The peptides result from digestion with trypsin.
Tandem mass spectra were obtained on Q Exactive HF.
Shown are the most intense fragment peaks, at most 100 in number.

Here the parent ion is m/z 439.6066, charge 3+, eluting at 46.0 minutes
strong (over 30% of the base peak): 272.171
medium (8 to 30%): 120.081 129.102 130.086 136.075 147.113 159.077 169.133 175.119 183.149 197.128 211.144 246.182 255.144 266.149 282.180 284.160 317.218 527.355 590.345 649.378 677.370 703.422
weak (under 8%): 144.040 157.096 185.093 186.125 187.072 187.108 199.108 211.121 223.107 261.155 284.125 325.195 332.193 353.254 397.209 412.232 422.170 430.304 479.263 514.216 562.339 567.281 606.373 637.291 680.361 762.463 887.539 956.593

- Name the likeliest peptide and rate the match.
  SPARPPALPLAVK
Match probability: 90%
Other contenders: SPARPPAIPLAVK, probability 10%
Mass alone cannot separate the I and L versions.

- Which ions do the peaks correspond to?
  129.10 → y1-H2O
130.09 → y1-NH3
147.11 → y1
157.10 → a2
185.09 → b2
246.18 → y2
255.14 → b5++
266.15 → internal-PPA
282.18 → internal-PAL
317.22 → y3
412.23 → b4
430.30 → y4
527.36 → y5
590.35 → internal-PARPPA
649.38 → a7
677.37 → b7

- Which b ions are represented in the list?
  b2, b4, b5 and b7.